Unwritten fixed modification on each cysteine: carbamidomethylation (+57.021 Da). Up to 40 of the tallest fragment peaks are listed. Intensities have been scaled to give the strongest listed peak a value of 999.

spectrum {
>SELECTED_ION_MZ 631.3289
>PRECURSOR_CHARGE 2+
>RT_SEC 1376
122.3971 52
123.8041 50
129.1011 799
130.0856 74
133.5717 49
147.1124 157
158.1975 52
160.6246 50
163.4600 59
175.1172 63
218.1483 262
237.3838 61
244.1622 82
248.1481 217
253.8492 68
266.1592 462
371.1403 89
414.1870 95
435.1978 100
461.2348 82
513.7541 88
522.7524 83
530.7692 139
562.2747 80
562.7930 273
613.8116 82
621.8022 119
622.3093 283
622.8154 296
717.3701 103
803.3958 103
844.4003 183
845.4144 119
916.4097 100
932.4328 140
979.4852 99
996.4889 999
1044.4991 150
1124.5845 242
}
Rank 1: HKGTYLTNEAK
Reliability: very strong, 99%
Modifications: none
Formula: C55H88N16O18
Mass error: -2.4 ppm
Matched intensity: 69%
Cleavages seen: 6 of 10
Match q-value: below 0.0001
From protein: Cell adhesion molecule 2 (CADM2, Q8N3J6)
Location: 395-405
Species: Homo sapiens
Neutral mass: 1260.643 Da
Residues the ladder does not order: G3-L6, N8-E9
Labelled peaks: 129.10 y1-H2O | 130.09 y1-NH3 | 147.11 y1 | 218.15 y2 | 248.15 b2-H2O | 266.16 b2 | 461.23 y4 | 513.75 b9-H2O^2 | 522.75 b9^2 | 562.27 y5 | 562.79 y10^2 | 622.31 precursor-H2O^2 | 622.82 precursor-NH3^2 | 996.49 y9 | 1044.50 b9 | 1124.58 y10

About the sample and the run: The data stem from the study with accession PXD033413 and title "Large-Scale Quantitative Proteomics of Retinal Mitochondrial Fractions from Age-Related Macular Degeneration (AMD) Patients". The analysed material came from Homo sapiens. Sample conditions: material: retinal pigment epithelium, organelle-enriched fraction; clinical group: no AMD (Minnesota Grading System stage 1). Protease for the digest: trypsin. Which instrument? Orbitrap Fusion Lumos.